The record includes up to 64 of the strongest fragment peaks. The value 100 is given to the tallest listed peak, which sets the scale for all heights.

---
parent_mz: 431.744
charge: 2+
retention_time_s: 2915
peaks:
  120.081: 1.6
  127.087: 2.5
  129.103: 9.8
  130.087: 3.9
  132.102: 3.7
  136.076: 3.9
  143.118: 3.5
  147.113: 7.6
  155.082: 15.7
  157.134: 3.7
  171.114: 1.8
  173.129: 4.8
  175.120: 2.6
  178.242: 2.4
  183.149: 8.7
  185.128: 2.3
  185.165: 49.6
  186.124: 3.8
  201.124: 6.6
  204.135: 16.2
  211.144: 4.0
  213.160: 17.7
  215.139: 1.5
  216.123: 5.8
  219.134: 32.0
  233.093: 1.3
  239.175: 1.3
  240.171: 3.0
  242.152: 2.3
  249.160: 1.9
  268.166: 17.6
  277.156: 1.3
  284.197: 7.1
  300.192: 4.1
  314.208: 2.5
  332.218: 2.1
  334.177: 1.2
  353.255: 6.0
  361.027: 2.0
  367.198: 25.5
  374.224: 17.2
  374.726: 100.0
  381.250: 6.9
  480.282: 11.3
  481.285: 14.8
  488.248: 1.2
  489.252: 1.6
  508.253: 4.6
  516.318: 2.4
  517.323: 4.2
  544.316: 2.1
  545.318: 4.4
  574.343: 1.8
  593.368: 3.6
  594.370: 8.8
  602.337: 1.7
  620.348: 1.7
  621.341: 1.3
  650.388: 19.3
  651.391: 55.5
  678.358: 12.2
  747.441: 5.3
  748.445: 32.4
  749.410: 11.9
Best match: IAM[Oxidation]KLDR
How sure: about even
Next best: nothing close
Measured neutral mass: 861.473 Da
Annotated peaks:
157.13	a2
175.12	y1
185.13	b2
678.36	y5
749.41	y6
Another precursor seems to contribute: LPGIIYGK, 2+, precursor 430.77. Ions: y1 147.11, y2 204.14, b2 211.14, b3 268.17, y3 367.20, b4 381.25, y4 480.28, y5 593.37, y6 650.39, y7 747.44

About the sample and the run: This one is from Moorella thermoacetica ATCC 39073. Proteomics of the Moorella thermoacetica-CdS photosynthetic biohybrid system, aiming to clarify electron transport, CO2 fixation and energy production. Experimental condition: strain: ATCC 39073. Digestion protease: trypsin. Peptides were fragmented with HCD and the spectra were recorded on Orbitrap Fusion Lumos.